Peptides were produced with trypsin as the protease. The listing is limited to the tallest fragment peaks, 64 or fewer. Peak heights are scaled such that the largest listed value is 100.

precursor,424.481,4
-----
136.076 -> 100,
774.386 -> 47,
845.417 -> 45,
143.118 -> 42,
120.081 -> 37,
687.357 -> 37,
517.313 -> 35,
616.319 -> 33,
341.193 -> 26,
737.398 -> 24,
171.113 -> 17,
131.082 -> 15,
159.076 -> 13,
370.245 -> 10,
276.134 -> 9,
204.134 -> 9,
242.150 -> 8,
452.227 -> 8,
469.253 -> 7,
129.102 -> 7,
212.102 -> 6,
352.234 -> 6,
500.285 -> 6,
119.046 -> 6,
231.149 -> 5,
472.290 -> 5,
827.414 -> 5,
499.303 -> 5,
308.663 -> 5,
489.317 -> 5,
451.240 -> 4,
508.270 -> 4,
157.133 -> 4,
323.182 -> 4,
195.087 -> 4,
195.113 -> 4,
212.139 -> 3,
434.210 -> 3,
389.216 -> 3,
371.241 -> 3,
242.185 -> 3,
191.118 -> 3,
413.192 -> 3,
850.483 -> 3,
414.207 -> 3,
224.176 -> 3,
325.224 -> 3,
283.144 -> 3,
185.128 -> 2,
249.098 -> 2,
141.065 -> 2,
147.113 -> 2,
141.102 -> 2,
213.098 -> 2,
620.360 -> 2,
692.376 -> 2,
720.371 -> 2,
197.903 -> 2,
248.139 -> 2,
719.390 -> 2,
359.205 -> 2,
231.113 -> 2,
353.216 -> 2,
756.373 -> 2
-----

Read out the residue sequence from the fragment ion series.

The neutral mass is 1693.895 Da for the 4+ precursor at m/z 424.481.

In the y series, reading runs from the C-terminus and begins at water plus a proton (19.018):
y1 147.113: +128.095 = K
y2 204.134: +57.021 = G
y3 341.193: +137.059 = H
y4 469.253: +128.060 = Q
y5 616.319: +147.066 = F
y6 687.357: +71.038 = A
y7 774.386: +87.029 = S
y8 845.417: +71.031 = A
Last y ion to whole peptide (MH+): 849.49 = a stretch that the mass alone does not identify

From a start of one proton (1.007), the b ions read from the N-terminal end:
b2 242.185: +241.178 = possibly K + L/I (order not shown)
b3 370.245: +128.060 = Q
b4 517.313: +147.068 = F
b6 737.398: +220.085 = possibly G + Y (order not shown)
b7 850.483: +113.085 = L/I

Putting the steps together: (241.178 Da)QF(220.085 Da)LASAFQHGK. This is not a full sequence. Read L as L or I.

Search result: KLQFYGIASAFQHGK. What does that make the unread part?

241.178: KL, 241.179 by calculation
220.085: YG, 220.085 by calculation
Whole peptide: calculated 1693.894 Da, measured 1693.895.

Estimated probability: 0.99
Fragment annotation:
147.113,y1
204.134,y2
341.193,y3
469.253,y4
616.319,y5
308.663,y5 2+
687.357,y6
774.386,y7
845.417,y8
508.270,y10 2+
242.185,b2
370.245,b3
517.313,b4
737.398,b6
850.483,b7
129.102,y1-H2O
323.182,y3-H2O
451.240,y4-H2O
452.227,y4-NH3
756.373,y7-H2O
827.414,y8-H2O
414.207,y8-H2O 2+
224.176,b2-H2O
352.234,b3-H2O
353.216,b3-NH3
499.303,b4-H2O
500.285,b4-NH3
719.390,b6-H2O
720.371,b6-NH3
489.317,a4
131.082,int(AS-CO)
141.065,int(AS-H2O)
143.118,int(GI-CO)
157.133,int(IA-CO)
159.076,int(AS)
171.113,int(GI)
185.128,int(IA)
195.087,int(HG)
242.150,int(LQ)
248.139,int(QF-CO)
276.134,int(QF)
389.216,int(LQF)
413.192,int(FQH)
120.081,F immonium
136.076,Y immonium